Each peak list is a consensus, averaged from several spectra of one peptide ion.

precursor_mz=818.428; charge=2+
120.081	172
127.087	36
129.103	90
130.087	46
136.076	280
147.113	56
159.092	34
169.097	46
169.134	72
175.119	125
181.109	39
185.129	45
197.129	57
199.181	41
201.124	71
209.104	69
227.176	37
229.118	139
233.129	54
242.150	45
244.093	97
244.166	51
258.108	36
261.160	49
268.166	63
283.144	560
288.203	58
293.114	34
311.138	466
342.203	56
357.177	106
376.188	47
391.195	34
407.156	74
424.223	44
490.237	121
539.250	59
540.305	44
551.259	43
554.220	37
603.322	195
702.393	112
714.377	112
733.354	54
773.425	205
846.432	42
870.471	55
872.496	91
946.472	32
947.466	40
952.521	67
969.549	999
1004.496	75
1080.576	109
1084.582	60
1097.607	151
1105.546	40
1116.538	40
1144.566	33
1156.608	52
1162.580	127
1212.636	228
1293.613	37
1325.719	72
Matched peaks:
175.119: y1 +R
490.237: y4 +SNN
603.322: y5 +L
702.393: y6 +V
773.425: y7 +A
872.496: y8 +V
969.549: y9 +P
1097.607: y10 +Q
1212.636: y11 +D
1325.719: y12 +I
311.138: b2 +YF
424.223: b3 +I
539.250: b4 +D
952.521: y9-NH3
1080.576: y10-NH3
540.305: y10-H2O^2
283.144: a2
169.134: int PV-CO
197.129: int PV
201.124: int LS
229.118: int ID
244.093: int DQ
261.160: int FI
268.166: int PVA
357.177: int IDQ
376.188: int FID
120.081: immonium F
136.076: immonium Y
Top candidate: YFIDQPVAVLSNNR, confident, 99%
PTMs: none; Calculated mass: 1634.8417 Da; Explained intensity: 72%; Backbone bonds with an ion: 10 of 13; Source protein: Antitoxin YafN (yafN, Q47156); Position in protein: 22-35; Species: Escherichia coli

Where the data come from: Sample species: Escherichia coli. Peptide fragmentation: HCD.